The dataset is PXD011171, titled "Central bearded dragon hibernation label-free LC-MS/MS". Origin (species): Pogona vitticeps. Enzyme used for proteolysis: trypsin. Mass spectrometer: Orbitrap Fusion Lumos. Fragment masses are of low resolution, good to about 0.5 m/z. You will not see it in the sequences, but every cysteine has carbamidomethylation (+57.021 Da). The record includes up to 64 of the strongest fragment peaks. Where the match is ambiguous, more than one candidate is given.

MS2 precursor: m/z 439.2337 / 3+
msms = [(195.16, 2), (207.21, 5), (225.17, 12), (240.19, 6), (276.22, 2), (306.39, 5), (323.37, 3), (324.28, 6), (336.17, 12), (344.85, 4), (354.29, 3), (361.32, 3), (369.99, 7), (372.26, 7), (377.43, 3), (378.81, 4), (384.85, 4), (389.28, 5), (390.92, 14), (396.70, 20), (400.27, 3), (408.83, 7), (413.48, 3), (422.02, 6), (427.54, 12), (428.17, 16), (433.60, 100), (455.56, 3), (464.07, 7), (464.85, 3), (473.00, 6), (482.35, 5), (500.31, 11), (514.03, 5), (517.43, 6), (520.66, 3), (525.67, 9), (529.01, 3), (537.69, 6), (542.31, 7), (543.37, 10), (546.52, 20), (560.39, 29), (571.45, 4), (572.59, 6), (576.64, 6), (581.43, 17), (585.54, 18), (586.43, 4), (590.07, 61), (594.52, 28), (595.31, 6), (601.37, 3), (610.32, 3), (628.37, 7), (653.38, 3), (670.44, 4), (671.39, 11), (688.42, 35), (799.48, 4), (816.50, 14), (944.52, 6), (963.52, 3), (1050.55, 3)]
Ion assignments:
b2-H2O 207.21
b2 225.17
y2 276.22
y5++ 344.85
b3-H2O 354.29
b3 372.26
b6++ 378.81
b9+++ 390.92
y6++ 408.83
p-H2O+++ 433.60
y7++ 473.00
b4-H2O 482.35
b4 500.31
y4-NH3 543.37
y8++ 546.52
y4 560.39
b9++ 585.54
y9++ 590.07
b5 628.37
y5-H2O 670.44
y5-NH3 671.39
y5 688.42
y6 816.50
y7 944.52
Possible identities:
1) HSFQKQQREK: 99%
Modifications: none | Chemical formula: C56H90N20O17 | Monoisotopic mass: 1314.6793 Da | Intensity explained: 61% | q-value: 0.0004 | Protein's organism: Pogona vitticeps | Neutral mass: 1314.679 Da